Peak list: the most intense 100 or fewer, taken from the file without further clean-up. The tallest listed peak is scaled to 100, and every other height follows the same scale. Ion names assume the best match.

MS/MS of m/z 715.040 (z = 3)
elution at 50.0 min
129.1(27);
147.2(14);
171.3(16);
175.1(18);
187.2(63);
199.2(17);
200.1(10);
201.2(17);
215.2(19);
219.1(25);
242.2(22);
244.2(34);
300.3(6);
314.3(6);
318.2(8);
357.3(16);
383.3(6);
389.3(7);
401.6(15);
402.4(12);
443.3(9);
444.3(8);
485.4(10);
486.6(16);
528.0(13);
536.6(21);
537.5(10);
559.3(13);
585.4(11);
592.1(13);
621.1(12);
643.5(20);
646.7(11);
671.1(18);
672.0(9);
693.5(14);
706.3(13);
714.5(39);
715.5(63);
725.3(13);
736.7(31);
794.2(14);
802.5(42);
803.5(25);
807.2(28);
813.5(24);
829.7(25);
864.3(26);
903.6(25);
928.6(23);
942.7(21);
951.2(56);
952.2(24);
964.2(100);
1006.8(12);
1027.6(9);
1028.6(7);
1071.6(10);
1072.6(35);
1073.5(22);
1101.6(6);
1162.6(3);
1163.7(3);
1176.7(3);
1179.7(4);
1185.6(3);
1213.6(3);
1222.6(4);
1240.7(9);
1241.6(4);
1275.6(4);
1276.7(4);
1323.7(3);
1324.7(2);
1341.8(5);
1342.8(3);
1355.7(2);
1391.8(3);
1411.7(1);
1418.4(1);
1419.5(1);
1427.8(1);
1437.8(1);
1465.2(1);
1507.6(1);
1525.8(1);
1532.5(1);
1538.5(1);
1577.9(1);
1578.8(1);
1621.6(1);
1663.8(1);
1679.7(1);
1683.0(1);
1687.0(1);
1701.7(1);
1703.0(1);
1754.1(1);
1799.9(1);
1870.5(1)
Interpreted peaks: 147.2 y1, 244.2 y2, 357.3 y3, 802.5 y7, 903.6 y8, 1071.6 y10, 199.2 b2, 300.3 b3, 1072.6 b10, 1240.7 b12, 621.1 b12^2+, 1341.8 b13, 1525.8 b15, 129.1 y1-18, 964.2 y18-18^2+, 383.3 b4-18, 1222.6 b12-18, 1323.7 b13-18, 171.3 a2, 536.6 y10^2+ or b10^2+, 803.5 y7 isotope, 1073.5 b10 isotope, 1241.6 b12 isotope, 1324.7 b13-18 isotope, 1342.8 b13 isotope
Putative peptide: TPTTLREASDPATPSNFLPK 0.99
Elemental formula: C94H151N25O32; Theoretical neutral mass: 2142.0957 Da; Intensity explained: 34%; Bonds covered: 9 of 19; Protein: Serine/threonine-protein kinase N3 (PKN3, Q6P5Z2); Taxon: Homo sapiens; Residues the ladder does not order: T1-P2, T4-D10, P11-A12, P14-S15, N16-F17

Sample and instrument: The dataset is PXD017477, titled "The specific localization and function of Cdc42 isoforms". Source species: Homo sapiens. Sample conditions: strain: HEK; material: cell lysate; extract: GFP-Trap immunoprecipitation, on-bead trypsin/LysC digest; time: 2 days after transfection. Proteolytic enzyme: trypsin. The instrument in this experiment was Orbitrap Fusion; ions were fragmented by HCD. Fragments were measured at unit resolution, so match them within 0.5 m/z.